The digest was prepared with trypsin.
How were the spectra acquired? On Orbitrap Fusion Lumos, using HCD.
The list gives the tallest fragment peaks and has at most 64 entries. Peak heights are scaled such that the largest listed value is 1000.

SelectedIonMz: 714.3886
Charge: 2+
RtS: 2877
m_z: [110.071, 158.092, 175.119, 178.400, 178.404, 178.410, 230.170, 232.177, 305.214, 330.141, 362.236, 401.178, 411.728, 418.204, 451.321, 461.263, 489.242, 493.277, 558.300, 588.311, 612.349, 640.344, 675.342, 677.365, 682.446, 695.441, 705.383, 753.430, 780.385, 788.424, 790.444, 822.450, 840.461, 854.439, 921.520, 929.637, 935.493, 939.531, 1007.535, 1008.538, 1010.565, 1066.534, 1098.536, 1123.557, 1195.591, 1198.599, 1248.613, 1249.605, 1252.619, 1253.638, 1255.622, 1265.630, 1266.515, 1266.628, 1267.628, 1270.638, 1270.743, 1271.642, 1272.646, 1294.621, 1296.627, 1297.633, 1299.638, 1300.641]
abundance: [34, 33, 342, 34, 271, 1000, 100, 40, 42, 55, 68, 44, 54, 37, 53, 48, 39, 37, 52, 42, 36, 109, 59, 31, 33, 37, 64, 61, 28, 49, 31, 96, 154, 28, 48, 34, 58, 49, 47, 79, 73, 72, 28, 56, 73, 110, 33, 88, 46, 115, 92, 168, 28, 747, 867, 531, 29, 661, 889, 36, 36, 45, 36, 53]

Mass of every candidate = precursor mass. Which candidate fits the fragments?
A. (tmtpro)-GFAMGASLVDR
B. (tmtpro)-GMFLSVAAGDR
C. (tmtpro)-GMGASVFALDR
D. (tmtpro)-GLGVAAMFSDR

B, (tmtpro)-GMFLSVAAGDR. Matched b and y ions by option: 4 for A, 15 for B, 6 for C and 4 for D.

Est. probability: 0.99
Peaks accounted for:
mz,ion
175.119,y1
418.204,y4
489.242,y5
588.311,y6
675.342,y7
788.424,y8
935.493,y9
1066.534,y10
362.236,b1
493.277,b2
640.344,b3
753.430,b4
840.461,b5
939.531,b6
1010.565,b7
158.092,y1-NH3
330.141,y3-NH3
401.178,y4-NH3
822.450,b5-H2O
921.520,b6-H2O
612.349,a3
705.383,precursor-H2O^2
305.214,cleaved tag